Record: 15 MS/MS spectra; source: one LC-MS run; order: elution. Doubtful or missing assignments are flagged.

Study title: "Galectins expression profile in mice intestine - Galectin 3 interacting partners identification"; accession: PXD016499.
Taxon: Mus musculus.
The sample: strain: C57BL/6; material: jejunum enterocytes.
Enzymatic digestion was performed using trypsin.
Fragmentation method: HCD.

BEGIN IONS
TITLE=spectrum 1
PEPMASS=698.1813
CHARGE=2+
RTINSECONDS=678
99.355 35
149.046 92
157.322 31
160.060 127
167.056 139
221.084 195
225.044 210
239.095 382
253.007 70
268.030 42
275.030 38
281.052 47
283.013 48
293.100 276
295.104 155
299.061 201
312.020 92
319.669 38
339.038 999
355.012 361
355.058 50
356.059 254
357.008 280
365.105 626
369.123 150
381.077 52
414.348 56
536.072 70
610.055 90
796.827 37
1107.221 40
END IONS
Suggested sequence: unidentified
Neutral mass: 1394.348 Da

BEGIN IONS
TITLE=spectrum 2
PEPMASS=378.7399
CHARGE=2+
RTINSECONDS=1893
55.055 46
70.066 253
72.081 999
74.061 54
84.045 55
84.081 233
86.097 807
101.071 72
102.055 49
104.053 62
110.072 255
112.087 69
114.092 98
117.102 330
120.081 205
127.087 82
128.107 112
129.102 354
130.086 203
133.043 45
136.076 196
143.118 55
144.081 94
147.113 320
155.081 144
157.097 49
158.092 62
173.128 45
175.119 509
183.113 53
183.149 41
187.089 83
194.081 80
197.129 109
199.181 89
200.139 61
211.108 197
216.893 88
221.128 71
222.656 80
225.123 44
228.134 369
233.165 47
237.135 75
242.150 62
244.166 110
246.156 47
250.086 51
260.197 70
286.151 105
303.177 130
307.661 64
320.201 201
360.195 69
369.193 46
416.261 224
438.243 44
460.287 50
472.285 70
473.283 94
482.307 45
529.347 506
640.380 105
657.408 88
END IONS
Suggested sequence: QVIAVAR
Probability correct: 25%
Not ruled out: VQIAVAR (5%)
Neutral mass: 755.465 Da
Fragment annotation, taking the likeliest candidate: 72.081 is immonium V | 84.045 is immonium Q-NH3 | 86.097 is immonium L/I | 101.071 is a1 | 112.087 is immonium R-NH3 | 158.092 is y1-NH3 | 175.119 is y1 | 200.139 is a2 | 211.108 is b2-NH3 | 228.134 is b2 | 242.150 is int AVA | 246.156 is y2 | 416.261 is y4 | 529.347 is y5

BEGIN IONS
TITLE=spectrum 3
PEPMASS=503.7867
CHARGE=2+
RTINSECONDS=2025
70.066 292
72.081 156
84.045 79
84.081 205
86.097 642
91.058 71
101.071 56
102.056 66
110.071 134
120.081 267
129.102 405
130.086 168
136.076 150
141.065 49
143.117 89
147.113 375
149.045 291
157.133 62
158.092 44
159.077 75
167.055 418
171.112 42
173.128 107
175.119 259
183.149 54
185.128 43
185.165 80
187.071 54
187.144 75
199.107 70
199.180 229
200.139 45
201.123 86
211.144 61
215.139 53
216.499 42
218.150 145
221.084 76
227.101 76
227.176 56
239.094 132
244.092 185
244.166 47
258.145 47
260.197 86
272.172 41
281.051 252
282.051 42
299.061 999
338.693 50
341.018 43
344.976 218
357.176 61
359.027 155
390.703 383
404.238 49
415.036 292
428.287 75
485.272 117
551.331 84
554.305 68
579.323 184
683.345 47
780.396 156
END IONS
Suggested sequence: LLPEEHLR
Probability correct: 98%
Error: -1.9 ppm
Neutral mass: 1005.559 Da
Residues whose order the peaks leave open: E5-L7
Fragment annotation: 70.066 is immonium P | 84.045 is immonium E-H2O | 86.097 is immonium L/I | 102.056 is immonium E | 110.071 is immonium H | 158.092 is y1-NH3 | 175.119 is y1 | 199.180 is a2 | 227.176 is b2 | 390.703 is y6(2+) | 554.305 is y4 | 683.345 is y5 | 780.396 is y6

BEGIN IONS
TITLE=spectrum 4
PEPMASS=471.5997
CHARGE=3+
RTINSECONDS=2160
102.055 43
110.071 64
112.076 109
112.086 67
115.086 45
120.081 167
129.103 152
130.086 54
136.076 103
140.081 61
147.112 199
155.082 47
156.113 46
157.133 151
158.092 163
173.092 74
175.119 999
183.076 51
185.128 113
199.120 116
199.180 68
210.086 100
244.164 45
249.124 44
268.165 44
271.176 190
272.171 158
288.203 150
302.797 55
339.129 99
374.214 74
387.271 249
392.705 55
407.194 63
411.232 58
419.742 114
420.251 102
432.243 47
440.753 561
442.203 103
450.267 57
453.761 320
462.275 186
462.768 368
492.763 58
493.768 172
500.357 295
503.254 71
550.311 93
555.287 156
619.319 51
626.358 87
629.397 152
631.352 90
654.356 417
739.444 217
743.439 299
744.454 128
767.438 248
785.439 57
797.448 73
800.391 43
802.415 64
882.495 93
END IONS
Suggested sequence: no peptide assigned
Neutral mass: 1411.777 Da

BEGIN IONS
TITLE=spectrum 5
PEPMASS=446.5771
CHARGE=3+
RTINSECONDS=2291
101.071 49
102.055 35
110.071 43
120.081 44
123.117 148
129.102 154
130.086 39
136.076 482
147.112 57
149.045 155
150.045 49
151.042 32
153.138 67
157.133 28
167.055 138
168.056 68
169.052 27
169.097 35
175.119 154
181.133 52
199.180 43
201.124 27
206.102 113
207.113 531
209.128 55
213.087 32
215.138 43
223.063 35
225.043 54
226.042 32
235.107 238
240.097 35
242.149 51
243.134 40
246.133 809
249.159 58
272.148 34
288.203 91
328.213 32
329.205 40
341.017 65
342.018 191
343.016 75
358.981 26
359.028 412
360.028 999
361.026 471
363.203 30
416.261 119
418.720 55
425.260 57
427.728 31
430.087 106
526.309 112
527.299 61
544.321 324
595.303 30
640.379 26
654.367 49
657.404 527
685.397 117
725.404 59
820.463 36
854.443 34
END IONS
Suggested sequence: QELLEAQTHIR
Probability correct: 90%
Error: -0.3 ppm
Neutral mass: 1336.709 Da
Residues whose order the peaks leave open: Q1-L4
Fragment annotation: 101.071 is a1 | 102.055 is immonium E | 110.071 is immonium H | 175.119 is y1 | 240.097 is b2-H2O | 288.203 is y2 | 363.203 is y6(2+) | 418.720 is y7-H2O(2+) | 425.260 is y3 | 427.728 is y7(2+) | 526.309 is y4 | 595.303 is b5-H2O | 654.367 is y5 | 725.404 is y6 | 854.443 is y7
Probable second peptide in the scan: AYLQQLR (2+), giving 235.107 is b2 | 416.261 is y3 | 544.321 is y4 | 657.404 is y5 | 820.463 is y6

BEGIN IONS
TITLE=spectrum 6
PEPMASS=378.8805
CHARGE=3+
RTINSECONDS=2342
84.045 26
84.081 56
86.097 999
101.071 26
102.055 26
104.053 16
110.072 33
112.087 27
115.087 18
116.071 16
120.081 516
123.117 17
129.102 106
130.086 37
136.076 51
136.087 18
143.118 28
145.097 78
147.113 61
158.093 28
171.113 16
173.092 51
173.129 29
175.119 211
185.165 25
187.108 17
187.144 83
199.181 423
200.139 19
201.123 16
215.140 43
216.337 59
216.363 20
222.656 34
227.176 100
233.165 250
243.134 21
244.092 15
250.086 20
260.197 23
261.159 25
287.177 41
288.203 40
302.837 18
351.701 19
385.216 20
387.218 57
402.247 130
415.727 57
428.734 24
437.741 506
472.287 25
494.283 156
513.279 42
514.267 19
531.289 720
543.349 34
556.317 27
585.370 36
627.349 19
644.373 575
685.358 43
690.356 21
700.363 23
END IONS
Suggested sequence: no reliable match
Neutral mass: 1133.620 Da

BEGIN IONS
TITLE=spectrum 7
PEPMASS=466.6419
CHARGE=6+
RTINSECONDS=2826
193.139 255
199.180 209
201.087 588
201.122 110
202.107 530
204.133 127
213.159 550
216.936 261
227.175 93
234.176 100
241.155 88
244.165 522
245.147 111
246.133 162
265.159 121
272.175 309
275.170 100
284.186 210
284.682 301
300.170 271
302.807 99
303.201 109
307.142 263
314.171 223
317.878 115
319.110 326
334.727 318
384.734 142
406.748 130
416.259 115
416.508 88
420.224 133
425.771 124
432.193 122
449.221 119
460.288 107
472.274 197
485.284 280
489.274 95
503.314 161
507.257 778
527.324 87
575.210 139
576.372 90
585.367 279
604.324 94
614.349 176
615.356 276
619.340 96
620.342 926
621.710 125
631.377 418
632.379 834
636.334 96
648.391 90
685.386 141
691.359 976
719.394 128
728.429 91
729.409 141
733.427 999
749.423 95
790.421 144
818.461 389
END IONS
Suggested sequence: no reliable match
Neutral mass: 2793.808 Da

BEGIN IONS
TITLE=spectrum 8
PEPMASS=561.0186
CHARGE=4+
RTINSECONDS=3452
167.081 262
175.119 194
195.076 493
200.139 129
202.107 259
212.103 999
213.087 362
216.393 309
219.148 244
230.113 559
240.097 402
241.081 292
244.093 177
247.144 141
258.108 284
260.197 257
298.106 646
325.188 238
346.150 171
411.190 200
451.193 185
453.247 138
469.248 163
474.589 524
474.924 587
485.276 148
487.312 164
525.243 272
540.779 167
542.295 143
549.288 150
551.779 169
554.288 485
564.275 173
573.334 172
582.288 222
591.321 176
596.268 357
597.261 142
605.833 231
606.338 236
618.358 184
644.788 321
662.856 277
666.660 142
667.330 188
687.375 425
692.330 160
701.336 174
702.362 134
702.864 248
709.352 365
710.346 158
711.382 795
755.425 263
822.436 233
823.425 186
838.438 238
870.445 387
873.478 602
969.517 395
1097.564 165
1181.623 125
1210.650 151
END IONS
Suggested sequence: DQIDC[Carbamidomethyl]QHYPVFHQLEGVR
Probability correct: 90%
Error: +0.9 ppm
Neutral mass: 2240.045 Da
Residues whose order the peaks leave open: I3-Y8, P9-F11, H12-Q13, L14-V17
Fragment annotation: 175.119 is y1 | 244.093 is b2 | 573.334 is y5 | 591.321 is y10(2+) | 666.660 is y16(3+) | 709.352 is y17(3+) | 838.438 is y7 | 1181.623 is y10

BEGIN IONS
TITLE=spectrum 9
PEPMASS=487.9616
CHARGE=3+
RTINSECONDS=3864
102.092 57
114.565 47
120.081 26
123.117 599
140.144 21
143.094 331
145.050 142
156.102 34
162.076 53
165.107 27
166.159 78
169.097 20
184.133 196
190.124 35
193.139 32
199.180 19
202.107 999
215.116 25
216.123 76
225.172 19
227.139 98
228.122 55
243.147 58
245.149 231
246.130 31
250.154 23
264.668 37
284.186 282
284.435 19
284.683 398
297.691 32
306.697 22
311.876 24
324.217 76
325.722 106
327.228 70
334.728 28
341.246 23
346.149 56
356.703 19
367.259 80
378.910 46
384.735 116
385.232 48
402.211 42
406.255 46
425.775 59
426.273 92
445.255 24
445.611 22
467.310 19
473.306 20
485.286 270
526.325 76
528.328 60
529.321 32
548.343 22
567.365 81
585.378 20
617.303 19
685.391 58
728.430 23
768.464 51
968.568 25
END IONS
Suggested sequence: PPLASLDRRPALR
Probability correct: 40%
Neutral mass: 1460.863 Da
Fragment annotation: 306.697 is y5(2+)

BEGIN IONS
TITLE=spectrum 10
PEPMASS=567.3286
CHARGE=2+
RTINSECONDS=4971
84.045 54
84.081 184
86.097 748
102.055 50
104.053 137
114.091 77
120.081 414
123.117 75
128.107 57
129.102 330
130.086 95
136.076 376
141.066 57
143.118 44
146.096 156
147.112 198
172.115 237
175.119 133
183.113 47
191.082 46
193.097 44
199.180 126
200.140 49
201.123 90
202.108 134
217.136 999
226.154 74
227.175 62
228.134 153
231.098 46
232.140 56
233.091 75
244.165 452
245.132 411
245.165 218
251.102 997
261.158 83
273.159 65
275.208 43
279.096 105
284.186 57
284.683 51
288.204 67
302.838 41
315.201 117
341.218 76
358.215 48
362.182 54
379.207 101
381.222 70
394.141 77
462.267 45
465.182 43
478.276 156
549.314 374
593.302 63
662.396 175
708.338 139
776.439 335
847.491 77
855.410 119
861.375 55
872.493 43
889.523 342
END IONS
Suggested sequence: MIINLAVFGR
Probability correct: 99%
Error: -0.0 ppm
Neutral mass: 1132.643 Da
Residues whose order the peaks leave open: M1-I2
Fragment annotation: 86.097 is immonium L/I | 104.053 is immonium M | 120.081 is immonium F | 175.119 is y1 | 199.180 is int II-CO | 200.140 is int IN-CO | 217.136 is a2 | 227.175 is int II | 228.134 is int IN | 232.140 is y2 | 245.132 is b2 | 341.218 is int IIN | 358.215 is b3 | 362.182 is y3-NH3 | 379.207 is y3 | 478.276 is y4 | 549.314 is y5 | 662.396 is y6 | 776.439 is y7 | 872.493 is y8-NH3 | 889.523 is y8
Probable second peptide in the scan: DYFDMFAPK (2+), giving 147.112 is y1 | 244.165 is y2 | 279.096 is b2 | 315.201 is y3 | 462.267 is y4 | 708.338 is y6 | 855.410 is y7

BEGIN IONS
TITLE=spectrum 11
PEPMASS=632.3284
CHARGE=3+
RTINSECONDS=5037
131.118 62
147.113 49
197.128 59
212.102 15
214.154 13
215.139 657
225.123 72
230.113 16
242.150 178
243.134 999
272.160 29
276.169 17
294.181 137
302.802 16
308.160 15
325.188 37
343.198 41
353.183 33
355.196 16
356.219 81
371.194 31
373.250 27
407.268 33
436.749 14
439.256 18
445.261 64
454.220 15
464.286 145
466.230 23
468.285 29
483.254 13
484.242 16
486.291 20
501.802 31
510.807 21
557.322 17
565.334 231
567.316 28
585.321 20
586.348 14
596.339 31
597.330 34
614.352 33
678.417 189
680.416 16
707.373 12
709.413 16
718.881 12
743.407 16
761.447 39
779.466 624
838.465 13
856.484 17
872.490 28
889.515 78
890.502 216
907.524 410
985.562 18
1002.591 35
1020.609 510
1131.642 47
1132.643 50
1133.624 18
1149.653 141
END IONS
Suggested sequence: no peptide assigned
Neutral mass: 1893.963 Da
A peptide near this m/z would explain some peaks: IEIQTLTGLFK (2+), giving 147.113 is y1 | 243.134 is b2 | 294.181 is y2 | 356.219 is b3 | 407.268 is y3 | 464.286 is y4 | 565.334 is y5 | 585.321 is b5 | 678.417 is y6 | 779.466 is y7 | 907.524 is y8 | 1020.609 is y9 | 1149.653 is y10

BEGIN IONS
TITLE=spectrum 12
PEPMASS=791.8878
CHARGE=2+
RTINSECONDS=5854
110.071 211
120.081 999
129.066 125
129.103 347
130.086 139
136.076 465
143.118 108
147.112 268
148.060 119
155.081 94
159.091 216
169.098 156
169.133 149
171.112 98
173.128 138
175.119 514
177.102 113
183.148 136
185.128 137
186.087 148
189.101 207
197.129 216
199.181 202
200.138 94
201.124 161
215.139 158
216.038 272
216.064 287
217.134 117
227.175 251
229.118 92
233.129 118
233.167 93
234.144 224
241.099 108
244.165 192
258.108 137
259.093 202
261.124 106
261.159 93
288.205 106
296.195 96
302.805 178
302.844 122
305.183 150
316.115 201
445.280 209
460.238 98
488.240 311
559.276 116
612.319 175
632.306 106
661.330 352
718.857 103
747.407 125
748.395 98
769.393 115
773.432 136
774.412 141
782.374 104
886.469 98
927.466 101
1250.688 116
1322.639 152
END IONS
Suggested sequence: unknown
Neutral mass: 1581.761 Da

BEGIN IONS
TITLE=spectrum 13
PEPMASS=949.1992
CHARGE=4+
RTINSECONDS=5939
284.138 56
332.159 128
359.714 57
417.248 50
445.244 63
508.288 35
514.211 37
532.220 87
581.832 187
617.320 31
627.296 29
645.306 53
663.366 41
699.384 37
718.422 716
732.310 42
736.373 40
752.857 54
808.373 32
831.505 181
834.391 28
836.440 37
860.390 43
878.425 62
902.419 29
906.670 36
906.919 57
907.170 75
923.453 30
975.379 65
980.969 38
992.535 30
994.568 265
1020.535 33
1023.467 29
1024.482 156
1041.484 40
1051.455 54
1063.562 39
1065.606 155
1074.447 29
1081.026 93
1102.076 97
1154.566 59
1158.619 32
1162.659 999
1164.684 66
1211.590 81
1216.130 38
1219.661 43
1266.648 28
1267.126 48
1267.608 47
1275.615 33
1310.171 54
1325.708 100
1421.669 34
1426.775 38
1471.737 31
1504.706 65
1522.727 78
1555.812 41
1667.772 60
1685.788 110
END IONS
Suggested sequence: GLPWSC[Carbamidomethyl]SIEDVQNFLSDC[Carbamidomethyl]TIHDGVAGVHFIYTR
Probability correct: 90%
Error: +0.3 ppm
Neutral mass: 3792.768 Da
Residues whose order the peaks leave open: G1-L2, P3-V11, C18-I20, H21-D22, G26-V27, F29-R33
Fragment annotation: 581.832 is y10(2+) | 699.384 is y5 | 736.373 is y13(2+) | 836.440 is y6 | 906.670 is y31(4+) | 906.919 is y31(4+) isotope | 907.170 is y31(4+) 2nd isotope | 923.453 is y16(2+) | 980.969 is y17(2+) | 992.535 is y8 | 1024.482 is y18(2+) | 1063.562 is y9 | 1081.026 is y19(2+) | 1154.566 is y20(2+) | 1162.659 is y10 | 1211.590 is y21(2+) | 1219.661 is y11 | 1275.615 is y22(2+) | 1471.737 is y13

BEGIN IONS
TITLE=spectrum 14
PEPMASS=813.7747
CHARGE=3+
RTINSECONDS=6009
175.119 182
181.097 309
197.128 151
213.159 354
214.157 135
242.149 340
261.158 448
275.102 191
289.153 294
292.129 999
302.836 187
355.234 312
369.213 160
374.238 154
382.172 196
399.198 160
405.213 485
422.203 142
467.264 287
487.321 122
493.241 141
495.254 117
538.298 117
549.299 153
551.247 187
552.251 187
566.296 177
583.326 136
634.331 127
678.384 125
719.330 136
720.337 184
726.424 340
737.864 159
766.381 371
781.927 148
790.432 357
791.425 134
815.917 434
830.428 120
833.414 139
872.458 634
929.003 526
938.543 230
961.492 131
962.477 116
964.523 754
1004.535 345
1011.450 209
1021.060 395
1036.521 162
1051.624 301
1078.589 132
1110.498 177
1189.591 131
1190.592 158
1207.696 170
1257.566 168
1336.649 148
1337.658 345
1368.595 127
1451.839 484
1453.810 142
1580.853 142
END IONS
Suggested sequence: GGGNLLAIIVGGAQEALDARPGAYR
Probability correct: 90%
Error: -0.3 ppm
Neutral mass: 2438.302 Da
Residues whose order the peaks leave open: G1-L5, G12-D18, A19-Y24
Fragment annotation: 175.119 is y1 | 382.172 is b5-NH3 | 399.198 is b5 | 495.254 is b6-NH3 | 566.296 is b7-NH3 | 583.326 is b7 | 678.384 is b8-H2O | 737.864 is y14(2+) | 766.381 is y15(2+) | 790.432 is y7 | 815.917 is y16(2+) | 872.458 is y17(2+) | 929.003 is y18(2+) | 964.523 is y19(2+) | 1021.060 is y20(2+)
Probable second peptide in the scan: YQLLQLVEPFGVISNHLILNK (3+), giving 261.158 is y2 | 292.129 is b2 | 374.238 is y3 | 405.213 is b3 | 487.321 is y4 | 938.543 is y8 | 1051.624 is y9 | 1451.839 is y13

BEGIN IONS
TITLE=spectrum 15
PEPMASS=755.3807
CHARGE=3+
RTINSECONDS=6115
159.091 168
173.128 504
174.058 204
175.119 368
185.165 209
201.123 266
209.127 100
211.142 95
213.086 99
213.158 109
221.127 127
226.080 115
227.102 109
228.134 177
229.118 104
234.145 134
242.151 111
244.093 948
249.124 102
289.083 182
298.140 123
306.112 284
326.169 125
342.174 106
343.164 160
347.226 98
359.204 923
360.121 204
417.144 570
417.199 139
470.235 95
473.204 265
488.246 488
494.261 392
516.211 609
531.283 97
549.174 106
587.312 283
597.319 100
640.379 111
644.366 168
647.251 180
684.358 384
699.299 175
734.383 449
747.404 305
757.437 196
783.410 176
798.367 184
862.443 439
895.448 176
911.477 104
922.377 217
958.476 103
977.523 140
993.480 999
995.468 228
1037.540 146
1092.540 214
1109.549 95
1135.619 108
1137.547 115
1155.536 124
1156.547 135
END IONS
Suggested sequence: unassigned
Neutral mass: 2263.120 Da